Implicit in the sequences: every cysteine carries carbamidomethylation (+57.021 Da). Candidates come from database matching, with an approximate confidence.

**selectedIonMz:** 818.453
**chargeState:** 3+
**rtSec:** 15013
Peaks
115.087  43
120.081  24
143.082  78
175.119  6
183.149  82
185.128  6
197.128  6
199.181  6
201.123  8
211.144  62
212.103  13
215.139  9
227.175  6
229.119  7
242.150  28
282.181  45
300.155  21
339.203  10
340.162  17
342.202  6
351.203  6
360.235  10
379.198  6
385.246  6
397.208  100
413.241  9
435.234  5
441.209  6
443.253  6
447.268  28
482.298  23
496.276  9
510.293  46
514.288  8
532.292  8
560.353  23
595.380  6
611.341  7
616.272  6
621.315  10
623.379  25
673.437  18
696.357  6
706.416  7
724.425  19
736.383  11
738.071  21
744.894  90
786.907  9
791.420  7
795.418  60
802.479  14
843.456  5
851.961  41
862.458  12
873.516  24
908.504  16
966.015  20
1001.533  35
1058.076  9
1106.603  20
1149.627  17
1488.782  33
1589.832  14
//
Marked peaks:
mz,ion
360.235,y3 +GRK
447.268,y4 +S
560.353,y5 +L
673.437,y6 +L
802.479,y7 +E
873.516,y8 +A
1149.627,y10 +FE
1488.782,y13 +PNQ
744.894,y13^2
1589.832,y14 +T
795.418,y14^2
851.961,y15^2 +I
908.504,y16^2 +I
966.015,y17^2 +D
1001.533,y18^2 +A
1058.076,y19^2 +L
1106.603,y20^2 +P
738.071,y20^3
143.082,b1 +[+43.0058]-V
242.150,b2 +V
339.203,b3 +P
736.383,y13-NH3^2
786.907,y14-NH3^2
115.087,a1
183.149,internal-PL-CO
185.128,internal-LA
197.128,internal-VP
199.181,internal-II-CO
201.123,internal-LS
211.144,internal-PL
212.103,internal-PN
215.139,internal-IT
227.175,internal-II
229.119,internal-DI
282.181,internal-PLA
300.155,internal-LAD
340.162,internal-PNQ
342.202,internal-DII
397.208,internal-PLAD
413.241,internal-LADI
441.209,internal-TPNQ
443.253,internal-DIIT
510.293,internal-PLADI
616.272,internal-PNQFE
623.379,internal-PLADII
120.081,imm F
Peptide: [+43.0058]-VVPLADIITPNQFEAELLSGRK (very strong, 99%)
Chemical formula: C110H181N29O34; Explained intensity: 88%; Protein's organism: Homo sapiens; Observed mass: 2452.337 Da

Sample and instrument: Source organism: Homo sapiens. The sample: material: cell line; strain: SNU119. Proteolysis: trypsin. Fragmentation | HCD.